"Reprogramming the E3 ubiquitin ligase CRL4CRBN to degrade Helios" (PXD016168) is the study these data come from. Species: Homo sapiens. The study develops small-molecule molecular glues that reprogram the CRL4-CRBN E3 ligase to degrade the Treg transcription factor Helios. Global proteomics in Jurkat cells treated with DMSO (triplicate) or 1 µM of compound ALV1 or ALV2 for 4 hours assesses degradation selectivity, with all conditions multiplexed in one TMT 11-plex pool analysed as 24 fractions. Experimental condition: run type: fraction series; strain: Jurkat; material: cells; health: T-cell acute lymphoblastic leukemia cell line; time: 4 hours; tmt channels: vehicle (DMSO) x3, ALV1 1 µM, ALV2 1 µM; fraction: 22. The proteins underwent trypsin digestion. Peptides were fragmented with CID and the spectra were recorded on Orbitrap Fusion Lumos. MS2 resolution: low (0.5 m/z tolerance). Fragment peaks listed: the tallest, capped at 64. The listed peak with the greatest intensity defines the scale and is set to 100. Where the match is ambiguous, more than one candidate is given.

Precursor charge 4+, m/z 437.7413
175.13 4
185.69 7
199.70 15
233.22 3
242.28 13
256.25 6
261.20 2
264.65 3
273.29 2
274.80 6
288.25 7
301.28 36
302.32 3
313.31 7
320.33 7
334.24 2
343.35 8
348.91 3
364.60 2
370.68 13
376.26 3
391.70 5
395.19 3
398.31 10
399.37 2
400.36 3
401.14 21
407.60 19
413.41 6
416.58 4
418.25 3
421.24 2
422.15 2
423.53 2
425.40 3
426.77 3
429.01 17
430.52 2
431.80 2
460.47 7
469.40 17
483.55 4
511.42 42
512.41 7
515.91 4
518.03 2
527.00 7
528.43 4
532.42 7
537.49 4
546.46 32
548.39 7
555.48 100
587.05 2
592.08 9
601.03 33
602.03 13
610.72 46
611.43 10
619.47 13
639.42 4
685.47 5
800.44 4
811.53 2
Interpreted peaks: 175.13: y1, 199.70: b2^2+, 273.29: a1, 288.25: y2, 301.28: b1, 370.68: y9^3+, 398.31: b2, 399.37: b2 M+1, 401.14: y6^2+ or b9^3+, 407.60: y10-H2O^3+ or y10-NH3^3+, 469.40: y7^2+, 511.42: b3, 512.41: b3 M+1, 527.00: y8^2+, 546.46: y9-H2O^2+, 548.39: y4, 555.48: y9^2+, 592.08: b9-H2O^2+, 601.03: b9^2+, 611.43: a4, 619.47: y10^2+, 639.42: b4, 685.47: y5, 800.44: y6, 811.53: b6
Assignment: (+229.16)-APLQGDHN(+0.98)HLFIR
Match probability: 98%
Mods: a TMT 6/10/11-plex tag on the N-terminus and deamidation on N8
Mass error: -0.4 ppm
Bonds covered: 11 of 12
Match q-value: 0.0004
Measured neutral mass: 1746.936 Da
Residues the ladder does not order: L10-F11